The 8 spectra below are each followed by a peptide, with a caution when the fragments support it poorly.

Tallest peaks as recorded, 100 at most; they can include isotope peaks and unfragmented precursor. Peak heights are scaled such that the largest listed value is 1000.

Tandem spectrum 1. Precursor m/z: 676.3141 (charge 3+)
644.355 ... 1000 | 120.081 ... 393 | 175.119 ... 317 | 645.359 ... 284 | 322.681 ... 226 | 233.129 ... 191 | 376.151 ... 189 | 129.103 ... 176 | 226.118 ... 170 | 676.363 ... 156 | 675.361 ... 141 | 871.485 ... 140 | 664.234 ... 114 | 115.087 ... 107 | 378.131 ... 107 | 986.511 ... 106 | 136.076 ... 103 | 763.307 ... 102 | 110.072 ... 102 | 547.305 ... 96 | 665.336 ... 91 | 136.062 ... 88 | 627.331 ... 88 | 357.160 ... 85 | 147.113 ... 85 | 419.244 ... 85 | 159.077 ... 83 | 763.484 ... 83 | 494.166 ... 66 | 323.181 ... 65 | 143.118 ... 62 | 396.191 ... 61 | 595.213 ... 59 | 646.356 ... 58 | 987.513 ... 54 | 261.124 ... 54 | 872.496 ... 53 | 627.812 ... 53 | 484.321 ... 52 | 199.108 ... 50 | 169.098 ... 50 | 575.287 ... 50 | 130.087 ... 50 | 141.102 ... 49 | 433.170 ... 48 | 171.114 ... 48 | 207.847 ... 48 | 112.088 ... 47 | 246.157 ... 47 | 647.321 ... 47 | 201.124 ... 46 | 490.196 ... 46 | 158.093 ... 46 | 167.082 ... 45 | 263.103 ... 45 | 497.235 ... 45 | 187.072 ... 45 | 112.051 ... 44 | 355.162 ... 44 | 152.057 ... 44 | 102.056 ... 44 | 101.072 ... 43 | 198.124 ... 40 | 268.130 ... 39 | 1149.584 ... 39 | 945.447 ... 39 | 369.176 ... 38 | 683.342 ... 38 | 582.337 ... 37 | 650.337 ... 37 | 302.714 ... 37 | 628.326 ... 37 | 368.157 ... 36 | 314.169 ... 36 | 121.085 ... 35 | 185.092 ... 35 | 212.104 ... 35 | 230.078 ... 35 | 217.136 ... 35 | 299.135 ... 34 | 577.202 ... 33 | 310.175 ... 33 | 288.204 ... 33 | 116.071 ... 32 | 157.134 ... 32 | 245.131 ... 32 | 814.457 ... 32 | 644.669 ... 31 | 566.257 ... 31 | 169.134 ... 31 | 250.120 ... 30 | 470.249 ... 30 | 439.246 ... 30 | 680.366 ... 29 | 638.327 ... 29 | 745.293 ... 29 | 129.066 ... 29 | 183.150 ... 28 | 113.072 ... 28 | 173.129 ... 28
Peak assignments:
| m/z | ion |
|---|---|
| 101.072 | imm(Q) |
| 112.088 | imm(R-NH3) |
| 136.076 | imm(Y) |
| 158.093 | y(1)-NH3 |
| 171.114 | a(2) |
| 175.119 | y(1) |
| 198.124 | PQ-CO internal |
| 199.108 | b(2) |
| 217.136 | ML-CO internal |
| 226.118 | PQ internal |
| 230.078 | DGG internal |
| 233.129 | PY-CO internal |
| 245.131 | ML internal |
| 261.124 | PY internal |
| 268.130 | b(3)-H3PO4 |
| 288.204 | y(2) |
| 314.169 | y(5)-NH3++ |
| 322.681 | y(5)++ |
| 323.181 | y(5)++ isotope |
| 357.160 | PQM internal |
| 369.176 | b(4)-H3PO4 |
| 376.151 | PYD internal |
| 419.244 | y(3) |
| 433.170 | PYDG internal |
| 490.196 | PYDGG internal |
| 494.166 | PS[Phospho]TQ internal |
| 497.235 | b(5)-H3PO4 |
| 547.305 | y(4) |
| 575.287 | y(10)++ |
| 577.202 | b(5)-H2O |
| 595.213 | b(5) |
| 627.331 | y(5)-NH3 |
| 644.355 | y(5) |
| 645.359 | y(5) isotope |
| 664.234 | b(6)-H2O |
| 683.342 | b(7)-H3PO4 |
| 763.307 | b(7)-H2O |
| 814.457 | y(7) |
| 871.485 | y(8) |
| 872.496 | y(8) isotope |
| 986.511 | y(9) |
| 987.513 | y(9) isotope |
| 1149.584 | y(10) |
Sequence: TPS[Phospho]TQSVPYDGGIPQMLR (80%); TPST[Phospho]QSVPYDGGIPQMLR (10%); T[Phospho]PSTQSVPYDGGIPQMLR (5%)
Positional isomers that this scan does not fully resolve.

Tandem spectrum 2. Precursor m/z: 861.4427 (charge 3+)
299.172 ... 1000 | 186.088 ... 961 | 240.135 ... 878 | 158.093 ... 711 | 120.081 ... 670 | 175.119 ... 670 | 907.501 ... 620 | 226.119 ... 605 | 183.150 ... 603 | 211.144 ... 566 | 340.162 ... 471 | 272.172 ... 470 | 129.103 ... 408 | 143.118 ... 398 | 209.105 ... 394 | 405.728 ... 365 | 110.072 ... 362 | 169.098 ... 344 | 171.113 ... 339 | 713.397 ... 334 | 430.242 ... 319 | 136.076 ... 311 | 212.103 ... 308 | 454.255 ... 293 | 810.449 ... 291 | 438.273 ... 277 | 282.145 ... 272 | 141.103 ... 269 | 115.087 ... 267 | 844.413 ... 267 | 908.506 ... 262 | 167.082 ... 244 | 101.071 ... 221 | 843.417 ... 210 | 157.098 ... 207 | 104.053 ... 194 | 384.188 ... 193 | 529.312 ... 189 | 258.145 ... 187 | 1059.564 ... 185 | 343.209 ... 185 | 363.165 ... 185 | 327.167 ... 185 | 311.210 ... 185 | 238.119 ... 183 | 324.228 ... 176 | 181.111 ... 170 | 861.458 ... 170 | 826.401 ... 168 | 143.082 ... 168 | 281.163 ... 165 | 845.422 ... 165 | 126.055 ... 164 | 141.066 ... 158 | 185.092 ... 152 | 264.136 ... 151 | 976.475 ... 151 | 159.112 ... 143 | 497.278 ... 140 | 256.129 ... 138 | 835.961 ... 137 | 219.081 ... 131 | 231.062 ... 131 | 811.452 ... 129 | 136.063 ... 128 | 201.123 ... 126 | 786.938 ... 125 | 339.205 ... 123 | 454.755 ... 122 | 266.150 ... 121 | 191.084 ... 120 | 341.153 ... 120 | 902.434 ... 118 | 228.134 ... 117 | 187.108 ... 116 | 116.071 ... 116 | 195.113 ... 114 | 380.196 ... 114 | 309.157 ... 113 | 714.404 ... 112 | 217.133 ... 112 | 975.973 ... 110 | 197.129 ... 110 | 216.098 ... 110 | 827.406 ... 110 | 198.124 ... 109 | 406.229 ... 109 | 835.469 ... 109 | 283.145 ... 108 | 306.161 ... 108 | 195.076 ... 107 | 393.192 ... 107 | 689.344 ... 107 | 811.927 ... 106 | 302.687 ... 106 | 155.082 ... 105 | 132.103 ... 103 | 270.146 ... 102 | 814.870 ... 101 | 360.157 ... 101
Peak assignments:
| m/z | ion |
|---|---|
| 104.053 | imm(M) |
| 158.093 | a(2) |
| 175.119 | y(1) |
| 186.088 | b(2) |
| 238.119 | SPA-H2O internal |
| 256.129 | SPA internal |
| 270.146 | PAT internal |
| 281.163 | b(3)-H2O |
| 282.145 | b(3)-NH3 |
| 299.172 | b(3) |
| 324.228 | IPI internal |
| 327.167 | PATG internal |
| 343.209 | y(3) |
| 384.188 | NPAT internal |
| 405.728 | y(8)++ |
| 406.229 | y(8)++ isotope |
| 430.242 | y(4) |
| 438.273 | PIIN internal |
| 454.255 | y(9)++ |
| 454.755 | y(9)++ isotope |
| 529.312 | y(5) |
| 713.397 | y(7) |
| 714.404 | y(7) isotope |
| 810.449 | y(8) |
| 811.452 | y(8) isotope |
| 907.501 | y(9) |
| 908.506 | y(9) isotope |
Sequence: NAIPIINPATGITMTS[Phospho]PPPSVSPAR (55%); NAIPIINPATGITMT[Phospho]SPPPSVSPAR (20%); NAIPIINPATGIT[Phospho]MTSPPPSVSPAR (15%)
Positional isomers that this scan does not fully resolve.

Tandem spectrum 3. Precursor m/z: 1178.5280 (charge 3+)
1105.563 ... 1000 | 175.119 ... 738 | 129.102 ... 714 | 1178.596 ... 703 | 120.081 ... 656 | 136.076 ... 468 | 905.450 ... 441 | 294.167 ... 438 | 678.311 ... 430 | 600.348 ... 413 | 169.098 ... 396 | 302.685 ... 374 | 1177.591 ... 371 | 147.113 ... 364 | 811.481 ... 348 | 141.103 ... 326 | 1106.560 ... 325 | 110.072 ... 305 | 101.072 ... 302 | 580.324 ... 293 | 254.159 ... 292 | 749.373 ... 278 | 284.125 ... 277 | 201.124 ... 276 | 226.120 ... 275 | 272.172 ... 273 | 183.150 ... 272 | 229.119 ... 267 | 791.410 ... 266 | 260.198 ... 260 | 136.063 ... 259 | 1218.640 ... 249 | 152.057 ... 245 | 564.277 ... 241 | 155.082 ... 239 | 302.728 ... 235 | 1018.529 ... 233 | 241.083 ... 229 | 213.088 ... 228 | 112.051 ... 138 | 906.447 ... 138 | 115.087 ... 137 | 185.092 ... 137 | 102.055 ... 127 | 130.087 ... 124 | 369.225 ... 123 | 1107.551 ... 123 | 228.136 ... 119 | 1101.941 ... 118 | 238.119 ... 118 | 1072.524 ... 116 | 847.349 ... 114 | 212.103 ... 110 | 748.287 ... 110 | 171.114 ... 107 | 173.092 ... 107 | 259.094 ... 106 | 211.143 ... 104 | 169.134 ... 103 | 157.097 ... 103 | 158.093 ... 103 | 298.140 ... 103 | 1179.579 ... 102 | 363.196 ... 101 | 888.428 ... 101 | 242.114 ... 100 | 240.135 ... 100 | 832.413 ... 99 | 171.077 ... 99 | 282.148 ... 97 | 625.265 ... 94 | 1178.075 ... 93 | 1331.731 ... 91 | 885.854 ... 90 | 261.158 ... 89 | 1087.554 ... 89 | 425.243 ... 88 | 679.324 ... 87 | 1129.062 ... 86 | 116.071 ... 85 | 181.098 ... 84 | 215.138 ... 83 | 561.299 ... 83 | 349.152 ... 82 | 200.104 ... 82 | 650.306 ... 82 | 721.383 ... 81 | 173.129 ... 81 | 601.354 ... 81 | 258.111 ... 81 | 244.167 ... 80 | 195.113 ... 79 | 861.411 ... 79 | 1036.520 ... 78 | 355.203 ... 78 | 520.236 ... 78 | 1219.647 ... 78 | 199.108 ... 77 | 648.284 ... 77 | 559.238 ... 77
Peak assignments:
| m/z | ion |
|---|---|
| 101.072 | imm(Q) |
| 102.055 | imm(E) |
| 110.072 | imm(H) |
| 136.076 | imm(Y) |
| 158.093 | y(1)-NH3 |
| 175.119 | y(1) |
| 294.167 | b(2) |
| 349.152 | GYQ internal |
| 363.196 | y(3) |
| 564.277 | y(6) |
| 650.306 | b(6)-H3PO4 |
| 678.311 | y(7) |
| 748.287 | b(6) |
| 749.373 | b(7)-H3PO4 |
| 791.410 | y(8) |
| 847.349 | b(7) |
| 885.854 | b(16)++ |
| 888.428 | y(9)-NH3 |
| 905.450 | y(9) |
| 906.447 | y(9) isotope |
| 1018.529 | y(10) |
| 1087.554 | y(11)-H2O |
| 1101.941 | b(20)++ |
| 1105.563 | y(11) |
| 1106.560 | y(11) isotope |
| 1218.640 | y(12) |
| 1219.647 | y(12) isotope |
| 1331.731 | y(13) |
Sequence: RHS[Phospho]TGEVTQGDSSGYQSTEDLISLNLNGGSTSR (60%); RHST[Phospho]GEVTQGDSSGYQSTEDLISLNLNGGSTSR (30%)
Positional isomers that this scan does not fully resolve.

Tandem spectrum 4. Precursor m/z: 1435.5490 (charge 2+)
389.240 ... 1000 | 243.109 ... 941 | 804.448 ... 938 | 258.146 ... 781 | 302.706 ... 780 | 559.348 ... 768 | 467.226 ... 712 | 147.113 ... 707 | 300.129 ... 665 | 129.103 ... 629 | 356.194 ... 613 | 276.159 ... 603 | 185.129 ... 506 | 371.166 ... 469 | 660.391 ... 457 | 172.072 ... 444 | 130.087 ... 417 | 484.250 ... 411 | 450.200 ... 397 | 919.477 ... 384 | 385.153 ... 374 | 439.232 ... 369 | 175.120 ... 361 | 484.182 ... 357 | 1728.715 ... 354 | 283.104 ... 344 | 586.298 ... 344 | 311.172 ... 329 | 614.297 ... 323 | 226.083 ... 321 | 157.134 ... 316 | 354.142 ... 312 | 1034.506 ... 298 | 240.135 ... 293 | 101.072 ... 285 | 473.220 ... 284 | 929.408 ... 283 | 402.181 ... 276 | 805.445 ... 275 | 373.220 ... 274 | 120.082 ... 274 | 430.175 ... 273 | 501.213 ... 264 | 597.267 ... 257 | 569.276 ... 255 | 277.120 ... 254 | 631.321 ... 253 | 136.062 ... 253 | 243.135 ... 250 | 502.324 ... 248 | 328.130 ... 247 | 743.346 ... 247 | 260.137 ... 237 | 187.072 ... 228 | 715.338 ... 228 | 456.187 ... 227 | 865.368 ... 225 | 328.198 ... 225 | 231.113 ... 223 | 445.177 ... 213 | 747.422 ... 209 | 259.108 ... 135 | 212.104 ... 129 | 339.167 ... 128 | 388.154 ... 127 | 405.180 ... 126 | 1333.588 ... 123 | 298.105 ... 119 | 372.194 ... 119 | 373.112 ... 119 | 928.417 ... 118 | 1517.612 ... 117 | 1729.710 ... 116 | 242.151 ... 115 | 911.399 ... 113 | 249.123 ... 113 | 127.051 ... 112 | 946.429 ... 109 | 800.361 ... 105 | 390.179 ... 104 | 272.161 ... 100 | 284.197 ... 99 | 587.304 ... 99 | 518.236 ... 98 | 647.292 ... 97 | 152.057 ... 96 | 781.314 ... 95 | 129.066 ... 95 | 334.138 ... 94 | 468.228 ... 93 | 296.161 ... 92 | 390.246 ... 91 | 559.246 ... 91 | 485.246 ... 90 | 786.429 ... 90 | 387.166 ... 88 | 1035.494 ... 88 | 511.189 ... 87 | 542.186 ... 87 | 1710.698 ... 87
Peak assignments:
| m/z | ion |
|---|---|
| 101.072 | imm(Q) |
| 120.082 | imm(F) |
| 129.066 | AG internal |
| 129.103 | y(1)-H2O |
| 130.087 | y(1)-NH3 |
| 147.113 | y(1) |
| 157.134 | a(2) |
| 172.072 | GN internal |
| 185.129 | b(2) |
| 187.072 | EG internal |
| 212.104 | PN internal |
| 242.151 | b(3) |
| 243.109 | NQ internal |
| 243.135 | LE internal |
| 249.123 | FE-CO internal |
| 258.146 | y(2)-H2O |
| 259.108 | FE-H2O internal |
| 272.161 | TGL internal |
| 276.159 | y(2) |
| 277.120 | FE internal |
| 284.197 | GLL internal |
| 300.129 | GNQ internal |
| 328.198 | a(4) |
| 334.138 | FEG internal |
| 339.167 | b(4)-NH3 |
| 356.194 | b(4) |
| 371.166 | AGNQ internal |
| 387.166 | QFE-H2O internal |
| 389.240 | y(3) |
| 390.179 | NQF internal |
| 390.246 | y(3) isotope |
| 405.180 | QFE internal |
| 467.226 | b(5)-NH3 |
| 468.228 | b(5)-NH3 isotope |
| 484.250 | b(5) |
| 502.324 | y(4) |
| 559.348 | y(5) |
| 614.297 | b(6)-NH3 |
| 631.321 | b(6) |
| 660.391 | y(6) |
| 743.346 | b(7)-NH3 |
| 747.422 | y(7) |
| 786.429 | y(8)-H2O |
| 800.361 | b(8)-NH3 |
| 804.448 | y(8) |
| 805.445 | y(8) isotope |
| 919.477 | y(9) |
| 928.417 | b(9)-H2O |
| 929.408 | b(9)-NH3 |
| 946.429 | b(9) |
| 1034.506 | y(10) |
| 1333.588 | y(13)-H3PO4 |
Sequence: LAGNQFEGEPNS[Phospho]DDS[Phospho]DDDGSTGLLEK (99%)

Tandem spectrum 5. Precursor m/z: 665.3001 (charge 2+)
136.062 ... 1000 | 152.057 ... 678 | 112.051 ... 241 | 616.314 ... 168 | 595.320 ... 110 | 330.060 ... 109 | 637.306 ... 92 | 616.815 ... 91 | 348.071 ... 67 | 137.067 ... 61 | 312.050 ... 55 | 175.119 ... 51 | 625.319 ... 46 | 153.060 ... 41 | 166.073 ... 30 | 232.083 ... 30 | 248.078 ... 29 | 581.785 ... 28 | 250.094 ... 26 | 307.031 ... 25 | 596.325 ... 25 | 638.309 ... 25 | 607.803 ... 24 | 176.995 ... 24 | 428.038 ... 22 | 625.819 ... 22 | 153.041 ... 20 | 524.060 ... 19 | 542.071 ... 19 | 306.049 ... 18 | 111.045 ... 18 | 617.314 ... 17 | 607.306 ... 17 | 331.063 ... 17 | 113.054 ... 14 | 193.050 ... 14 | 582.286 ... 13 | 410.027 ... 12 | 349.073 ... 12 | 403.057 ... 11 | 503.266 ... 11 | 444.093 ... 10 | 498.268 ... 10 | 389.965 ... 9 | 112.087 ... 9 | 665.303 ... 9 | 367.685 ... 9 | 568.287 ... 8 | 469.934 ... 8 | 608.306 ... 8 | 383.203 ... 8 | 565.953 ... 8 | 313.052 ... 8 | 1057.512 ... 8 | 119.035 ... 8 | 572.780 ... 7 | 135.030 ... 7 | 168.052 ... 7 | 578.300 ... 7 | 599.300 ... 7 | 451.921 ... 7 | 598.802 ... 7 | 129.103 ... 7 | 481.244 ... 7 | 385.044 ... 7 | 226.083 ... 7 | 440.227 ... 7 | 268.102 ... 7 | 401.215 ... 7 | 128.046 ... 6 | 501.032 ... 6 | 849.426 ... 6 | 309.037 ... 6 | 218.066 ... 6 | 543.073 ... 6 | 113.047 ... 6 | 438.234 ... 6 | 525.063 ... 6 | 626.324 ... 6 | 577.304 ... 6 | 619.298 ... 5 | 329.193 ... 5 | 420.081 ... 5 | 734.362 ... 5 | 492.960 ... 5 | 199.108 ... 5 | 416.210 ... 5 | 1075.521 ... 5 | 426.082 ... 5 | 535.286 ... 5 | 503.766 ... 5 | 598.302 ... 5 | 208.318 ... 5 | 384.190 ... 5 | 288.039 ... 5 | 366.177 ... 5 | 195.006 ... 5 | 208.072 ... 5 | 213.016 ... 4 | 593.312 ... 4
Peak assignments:
| m/z | ion |
|---|---|
| 112.087 | imm(R-NH3) |
| 175.119 | y(1) |
| 199.108 | a(2) |
| 366.177 | b(3)-NH3 |
| 367.685 | b(7)-H3PO4++ |
| 383.203 | b(3) |
| 384.190 | y(3)-NH3 |
| 401.215 | y(3) |
| 416.210 | b(8)-H3PO4++ |
| 440.227 | b(4) |
| 481.244 | y(4)-NH3 |
| 498.268 | y(4) |
| 503.266 | y(9)-H3PO4++ |
| 503.766 | y(9)-H3PO4++ isotope |
| 568.287 | b(5) |
| 577.304 | y(5)-H2O |
| 578.300 | y(5)-NH3 |
| 595.320 | y(5) |
| 596.325 | y(5) isotope |
| 616.314 | parent-H3PO4++ |
| 616.815 | parent-H3PO4++ isotope |
| 617.314 | parent-H3PO4++ 2nd isotope |
| 637.306 | b(6)-H3PO4 |
| 638.309 | b(6)-H3PO4 isotope |
| 665.303 | parent++ |
| 734.362 | b(7)-H3PO4 |
| 849.426 | y(8)-H3PO4 |
| 1057.512 | b(10)-H3PO4 |
Sequence: PERGQS[Phospho]PPPER (90%)

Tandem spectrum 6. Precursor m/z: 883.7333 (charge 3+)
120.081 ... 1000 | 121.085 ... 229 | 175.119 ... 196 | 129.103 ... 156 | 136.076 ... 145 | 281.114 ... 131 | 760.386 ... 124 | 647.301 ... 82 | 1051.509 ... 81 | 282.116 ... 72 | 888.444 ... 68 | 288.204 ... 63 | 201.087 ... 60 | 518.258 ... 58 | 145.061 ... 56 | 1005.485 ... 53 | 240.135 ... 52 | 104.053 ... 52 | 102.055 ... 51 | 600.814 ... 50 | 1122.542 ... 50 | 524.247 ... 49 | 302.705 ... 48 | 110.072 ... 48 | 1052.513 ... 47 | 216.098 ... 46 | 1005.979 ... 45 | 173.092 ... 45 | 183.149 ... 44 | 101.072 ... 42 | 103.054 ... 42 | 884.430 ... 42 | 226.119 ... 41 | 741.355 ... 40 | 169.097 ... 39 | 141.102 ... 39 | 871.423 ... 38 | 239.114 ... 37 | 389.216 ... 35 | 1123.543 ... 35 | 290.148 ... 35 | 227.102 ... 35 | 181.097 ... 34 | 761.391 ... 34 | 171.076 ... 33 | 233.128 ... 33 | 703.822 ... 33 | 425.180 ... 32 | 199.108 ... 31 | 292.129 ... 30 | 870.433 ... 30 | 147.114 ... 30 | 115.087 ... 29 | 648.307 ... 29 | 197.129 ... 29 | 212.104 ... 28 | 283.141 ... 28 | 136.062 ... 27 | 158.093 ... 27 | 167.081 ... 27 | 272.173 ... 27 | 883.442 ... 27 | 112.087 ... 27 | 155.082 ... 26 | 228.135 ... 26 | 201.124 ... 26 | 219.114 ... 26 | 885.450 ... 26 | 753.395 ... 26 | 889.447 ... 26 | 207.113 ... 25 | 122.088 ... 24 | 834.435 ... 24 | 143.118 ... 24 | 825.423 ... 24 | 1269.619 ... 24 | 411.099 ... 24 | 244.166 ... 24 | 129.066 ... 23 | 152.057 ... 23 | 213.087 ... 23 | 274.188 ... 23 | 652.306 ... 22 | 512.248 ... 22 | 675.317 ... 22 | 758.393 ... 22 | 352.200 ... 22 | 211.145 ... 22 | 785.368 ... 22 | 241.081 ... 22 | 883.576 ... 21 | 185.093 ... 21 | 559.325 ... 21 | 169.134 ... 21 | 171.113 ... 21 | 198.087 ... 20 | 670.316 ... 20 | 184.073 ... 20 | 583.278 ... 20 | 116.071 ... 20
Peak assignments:
| m/z | ion |
|---|---|
| 101.072 | imm(Q) |
| 102.055 | imm(E) |
| 112.087 | imm(R-NH3) |
| 120.081 | imm(F) |
| 121.085 | imm(F) isotope |
| 122.088 | imm(F) 2nd isotope |
| 129.066 | GA internal |
| 136.076 | imm(Y) |
| 143.118 | AV-CO internal |
| 145.061 | b(2) |
| 158.093 | y(1)-NH3 |
| 169.134 | VP-CO internal |
| 171.113 | AV internal |
| 175.119 | y(1) |
| 197.129 | VP internal |
| 198.087 | b(3)-H2O |
| 216.098 | b(3) |
| 219.114 | AF internal |
| 290.148 | y(2) |
| 292.129 | YQ internal |
| 389.216 | y(3) |
| 512.248 | PREE internal |
| 518.258 | y(4) |
| 647.301 | y(5) |
| 648.307 | y(5) isotope |
| 670.316 | PREESA internal |
| 741.355 | y(13)-NH3++ |
| 760.386 | y(6) |
| 761.391 | y(6) isotope |
| 870.433 | y(7)-H2O |
| 871.423 | y(7)-NH3 |
| 888.444 | y(7) |
| 889.447 | y(7) isotope |
| 1005.485 | y(17)++ |
| 1005.979 | y(17)++ isotope |
| 1051.509 | y(8) |
| 1052.513 | y(8) isotope |
| 1122.542 | y(9) |
| 1123.543 | y(9) isotope |
| 1269.619 | y(10) |
Sequence: SGASS[Phospho]AVPREESAAFAYQLEEVDR (50%); SGAS[Phospho]SAVPREESAAFAYQLEEVDR (40%)
Positional isomers that this scan does not fully resolve.

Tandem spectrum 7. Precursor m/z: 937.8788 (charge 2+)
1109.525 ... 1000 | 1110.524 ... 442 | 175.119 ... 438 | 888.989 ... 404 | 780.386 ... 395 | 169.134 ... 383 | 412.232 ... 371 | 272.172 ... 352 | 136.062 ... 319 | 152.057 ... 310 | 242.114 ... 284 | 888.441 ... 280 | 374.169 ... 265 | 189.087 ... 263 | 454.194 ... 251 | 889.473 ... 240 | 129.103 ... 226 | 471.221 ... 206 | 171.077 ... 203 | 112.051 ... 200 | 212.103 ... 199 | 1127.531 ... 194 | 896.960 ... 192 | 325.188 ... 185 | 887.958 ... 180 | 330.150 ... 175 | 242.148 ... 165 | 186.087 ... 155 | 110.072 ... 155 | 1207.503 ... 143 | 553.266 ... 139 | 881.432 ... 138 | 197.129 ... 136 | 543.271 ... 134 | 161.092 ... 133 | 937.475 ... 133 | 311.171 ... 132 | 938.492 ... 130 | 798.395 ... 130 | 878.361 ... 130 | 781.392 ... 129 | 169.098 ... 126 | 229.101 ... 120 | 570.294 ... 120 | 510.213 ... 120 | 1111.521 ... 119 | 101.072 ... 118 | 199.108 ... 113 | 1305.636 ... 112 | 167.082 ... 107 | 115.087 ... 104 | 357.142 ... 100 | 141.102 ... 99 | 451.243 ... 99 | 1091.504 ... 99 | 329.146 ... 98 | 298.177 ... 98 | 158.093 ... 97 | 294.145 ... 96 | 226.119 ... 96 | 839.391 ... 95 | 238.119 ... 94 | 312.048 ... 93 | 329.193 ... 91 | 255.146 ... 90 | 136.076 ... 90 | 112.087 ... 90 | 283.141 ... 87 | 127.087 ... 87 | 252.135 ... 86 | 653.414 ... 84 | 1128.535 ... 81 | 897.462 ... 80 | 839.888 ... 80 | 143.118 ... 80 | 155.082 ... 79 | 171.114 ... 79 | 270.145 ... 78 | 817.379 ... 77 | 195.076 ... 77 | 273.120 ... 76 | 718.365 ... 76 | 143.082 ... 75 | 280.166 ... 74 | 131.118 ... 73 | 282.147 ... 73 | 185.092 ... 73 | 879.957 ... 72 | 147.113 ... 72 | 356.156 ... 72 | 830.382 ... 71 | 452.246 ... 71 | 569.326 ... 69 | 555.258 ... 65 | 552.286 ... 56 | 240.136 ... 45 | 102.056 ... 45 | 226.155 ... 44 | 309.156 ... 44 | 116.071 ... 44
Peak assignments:
| m/z | ion |
|---|---|
| 112.087 | imm(R-NH3) |
| 158.093 | y(1)-NH3 |
| 161.092 | a(2) |
| 171.077 | b(2)-H2O |
| 175.119 | y(1) |
| 189.087 | b(2) |
| 242.114 | b(3)-H2O |
| 273.120 | SAN internal |
| 283.141 | ANP internal |
| 311.171 | NPV internal |
| 356.156 | b(4)-H2O |
| 357.142 | b(4)-NH3 |
| 374.169 | b(4) |
| 412.232 | y(4)-H3PO4 |
| 454.194 | b(5)-NH3 |
| 471.221 | b(5) |
| 510.213 | y(4) |
| 543.271 | y(5)-H3PO4 |
| 552.286 | b(6)-H2O |
| 553.266 | b(6)-NH3 |
| 555.258 | PASMPA internal |
| 570.294 | b(6) |
| 780.386 | b(8)-H2O |
| 781.392 | b(8)-H2O isotope |
| 798.395 | b(8) |
| 878.361 | y(8)-H2O |
| 881.432 | b(9)-H3PO4 |
| 1207.503 | y(11)-H3PO4 |
Sequence: TSANPVPMT[Phospho]PASMPAS[Phospho]R (50%); TSANPVPMTPAS[Phospho]MPAS[Phospho]R (45%)
Positional isomers that this scan does not fully resolve.

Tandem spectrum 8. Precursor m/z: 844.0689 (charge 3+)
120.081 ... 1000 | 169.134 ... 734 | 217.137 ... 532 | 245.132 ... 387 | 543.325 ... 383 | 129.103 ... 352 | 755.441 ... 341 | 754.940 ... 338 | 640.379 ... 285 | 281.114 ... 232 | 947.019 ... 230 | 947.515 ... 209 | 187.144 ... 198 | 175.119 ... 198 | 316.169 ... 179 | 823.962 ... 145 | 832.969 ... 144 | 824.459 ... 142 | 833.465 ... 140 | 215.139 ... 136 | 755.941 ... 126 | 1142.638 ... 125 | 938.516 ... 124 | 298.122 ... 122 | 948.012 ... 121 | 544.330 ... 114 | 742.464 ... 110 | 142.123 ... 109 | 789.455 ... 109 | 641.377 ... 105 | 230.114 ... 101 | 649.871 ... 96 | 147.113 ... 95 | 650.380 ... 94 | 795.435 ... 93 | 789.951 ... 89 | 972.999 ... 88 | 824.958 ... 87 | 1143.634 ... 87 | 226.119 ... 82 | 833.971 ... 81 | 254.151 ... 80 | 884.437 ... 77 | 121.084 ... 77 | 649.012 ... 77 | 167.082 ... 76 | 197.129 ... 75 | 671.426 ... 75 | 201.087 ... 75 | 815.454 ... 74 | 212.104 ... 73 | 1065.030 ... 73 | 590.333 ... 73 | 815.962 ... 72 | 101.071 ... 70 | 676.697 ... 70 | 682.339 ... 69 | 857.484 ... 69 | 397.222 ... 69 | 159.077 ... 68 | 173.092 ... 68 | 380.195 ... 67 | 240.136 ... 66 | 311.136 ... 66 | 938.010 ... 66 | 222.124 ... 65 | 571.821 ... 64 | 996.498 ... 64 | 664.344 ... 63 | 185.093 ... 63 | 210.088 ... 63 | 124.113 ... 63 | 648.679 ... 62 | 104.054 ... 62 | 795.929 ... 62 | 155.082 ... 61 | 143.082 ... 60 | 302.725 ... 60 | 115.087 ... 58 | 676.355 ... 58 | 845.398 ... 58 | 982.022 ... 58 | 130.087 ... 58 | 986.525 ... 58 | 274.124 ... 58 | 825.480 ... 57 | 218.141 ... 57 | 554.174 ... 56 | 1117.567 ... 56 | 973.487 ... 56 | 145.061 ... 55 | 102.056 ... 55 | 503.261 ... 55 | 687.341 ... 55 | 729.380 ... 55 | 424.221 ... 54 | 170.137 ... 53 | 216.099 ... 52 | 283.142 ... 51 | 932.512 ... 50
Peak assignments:
| m/z | ion |
|---|---|
| 104.054 | imm(M) |
| 175.119 | y(1) |
| 187.144 | a(2) |
| 197.129 | b(2)-H2O |
| 215.139 | b(2) |
| 254.151 | b(3)-H2O |
| 503.261 | PGYGK internal |
| 543.325 | y(5) |
| 544.330 | y(5) isotope |
| 571.821 | y(11)++ |
| 640.379 | y(6) |
| 641.377 | y(6) isotope |
| 649.871 | y(12)++ |
| 754.940 | y(14)++ |
| 755.441 | y(14)++ isotope |
| 755.941 | y(14)++ 2nd isotope |
| 789.455 | y(15)-H3PO4++ |
| 789.951 | y(15)-H3PO4++ isotope |
| 832.969 | y(16)-H3PO4++ |
| 833.465 | y(16)-H3PO4++ isotope |
| 833.971 | y(16)-H3PO4++ 2nd isotope |
| 947.019 | y(18)-H3PO4++ |
| 947.515 | y(18)-H3PO4++ isotope |
| 948.012 | y(18)-H3PO4++ 2nd isotope |
| 1142.638 | y(11) |
| 1143.634 | y(11) isotope |
Sequence: LTGTS[Phospho]PMSS[Phospho]PIRPGYGKPSPLAR (85%); LTGT[Phospho]SPMSS[Phospho]PIRPGYGKPSPLAR (10%)
Positional isomers that this scan does not fully resolve.

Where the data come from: The sample was taken from Neurospora crassa. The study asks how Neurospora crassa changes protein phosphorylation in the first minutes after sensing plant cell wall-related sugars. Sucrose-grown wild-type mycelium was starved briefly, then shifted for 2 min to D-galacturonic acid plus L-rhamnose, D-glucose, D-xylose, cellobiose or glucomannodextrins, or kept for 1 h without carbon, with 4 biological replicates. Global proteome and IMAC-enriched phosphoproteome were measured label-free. The protease used was trypsin. Source instrument: Q Exactive.